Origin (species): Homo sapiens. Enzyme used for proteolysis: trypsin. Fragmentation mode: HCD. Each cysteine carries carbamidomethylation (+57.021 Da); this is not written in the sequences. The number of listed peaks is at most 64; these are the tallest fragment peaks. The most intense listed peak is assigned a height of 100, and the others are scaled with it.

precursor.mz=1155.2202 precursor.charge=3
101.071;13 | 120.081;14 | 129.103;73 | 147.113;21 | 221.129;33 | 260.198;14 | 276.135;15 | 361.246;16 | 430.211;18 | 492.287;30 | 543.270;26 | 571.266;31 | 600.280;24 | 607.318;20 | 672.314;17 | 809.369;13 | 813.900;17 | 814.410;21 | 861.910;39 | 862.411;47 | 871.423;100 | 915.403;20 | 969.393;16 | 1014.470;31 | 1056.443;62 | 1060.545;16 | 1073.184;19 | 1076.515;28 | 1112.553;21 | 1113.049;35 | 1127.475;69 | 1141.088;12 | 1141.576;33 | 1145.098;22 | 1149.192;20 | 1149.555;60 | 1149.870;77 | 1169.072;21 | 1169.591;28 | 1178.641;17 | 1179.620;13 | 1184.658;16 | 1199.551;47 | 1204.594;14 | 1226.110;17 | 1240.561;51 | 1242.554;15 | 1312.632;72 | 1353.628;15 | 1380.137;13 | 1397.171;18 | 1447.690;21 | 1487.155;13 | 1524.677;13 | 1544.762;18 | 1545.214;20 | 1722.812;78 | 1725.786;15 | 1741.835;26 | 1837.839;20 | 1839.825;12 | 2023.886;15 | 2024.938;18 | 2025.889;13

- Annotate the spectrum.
  y_1 +K 147.113, y_2 +L 260.198, y_3 +T 361.246, y_4 +M 492.287, y_5 +D 607.318, y_7 +SD 809.369, y_9 +SC 1056.443, y_10 +A 1127.475, y_11 +L 1240.561, y_16 1722.812, y_16++ 861.910, y_17 +D 1837.839, y_19++ +KW 1076.515, b_5 571.266, b_6 +T 672.314, b_8 +NE 915.403, b_9 +V 1014.470, b_11 +NA 1199.551, b_11++ 600.280, b_12 +I 1312.632, b_14++ +KW 813.900, b_15 +D 1741.835, b_15++ 871.423, b_20++ 1112.553, y_1-H2O 129.103, b_15-H2O++ 862.411, a_2 221.129, a_5 543.270, prec-NH3+++ 1149.555, int(FQ) 276.135, int(KWD) 430.211, imm Q 101.071, imm F 120.081, b_20++ 13C 1113.049

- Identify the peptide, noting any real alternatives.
  TFQGHTNEVNAIKWDPTGNLLASCSDDMTLK
How sure: 0.99

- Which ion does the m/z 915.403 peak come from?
  Peak at m/z 915.403, assigned b_8: the first 8 residues (TFQGHTNE), charge 1+.

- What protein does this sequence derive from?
  F-box-like/WD repeat-containing protein TBL1XR1 (TBL1XR1, Q9BZK7), residues 344 to 374.

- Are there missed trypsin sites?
  1 (after K13).